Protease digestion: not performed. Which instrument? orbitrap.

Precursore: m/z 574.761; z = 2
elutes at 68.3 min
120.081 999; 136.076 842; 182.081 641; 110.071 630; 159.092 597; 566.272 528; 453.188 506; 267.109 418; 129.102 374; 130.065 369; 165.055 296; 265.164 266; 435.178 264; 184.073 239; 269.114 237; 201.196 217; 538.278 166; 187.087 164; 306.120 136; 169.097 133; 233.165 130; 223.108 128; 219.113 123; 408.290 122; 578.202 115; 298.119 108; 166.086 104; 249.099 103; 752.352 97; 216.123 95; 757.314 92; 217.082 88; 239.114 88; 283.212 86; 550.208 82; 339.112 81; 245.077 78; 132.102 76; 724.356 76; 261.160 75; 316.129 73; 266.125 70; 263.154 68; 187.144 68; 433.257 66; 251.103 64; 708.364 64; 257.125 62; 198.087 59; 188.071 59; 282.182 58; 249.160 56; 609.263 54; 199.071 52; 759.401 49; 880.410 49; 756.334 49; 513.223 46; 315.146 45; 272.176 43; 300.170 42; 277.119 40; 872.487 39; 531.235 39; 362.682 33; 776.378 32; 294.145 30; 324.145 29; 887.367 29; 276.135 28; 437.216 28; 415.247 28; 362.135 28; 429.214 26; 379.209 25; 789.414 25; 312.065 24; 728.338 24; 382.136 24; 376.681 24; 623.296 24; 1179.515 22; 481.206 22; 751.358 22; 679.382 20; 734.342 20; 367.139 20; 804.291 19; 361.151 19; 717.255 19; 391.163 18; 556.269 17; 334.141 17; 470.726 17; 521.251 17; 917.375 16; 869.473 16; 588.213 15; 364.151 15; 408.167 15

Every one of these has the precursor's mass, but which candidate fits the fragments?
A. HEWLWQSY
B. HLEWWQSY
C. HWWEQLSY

Candidate A, HEWLWQSY.

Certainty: 0.99
Ions assigned: 136.08 immonium Y; 182.08 y1; 110.07 immonium H; 159.09 immonium W; 566.27 b4; 453.19 b3; 267.11 b2; 435.18 b3-H2O; 269.11 y2; 538.28 a4; 298.12 int. EW-H2O; 249.10 b2-H2O; 752.35 b5; 239.11 a2; 724.36 a5; 316.13 int. EW; 251.10 y2-H2O; 880.41 b6; 315.15 int. WQ; 272.18 int. WL-CO; 300.17 int. WL; 429.21 int. EWL; 376.68 b5^2; 734.34 b5-H2O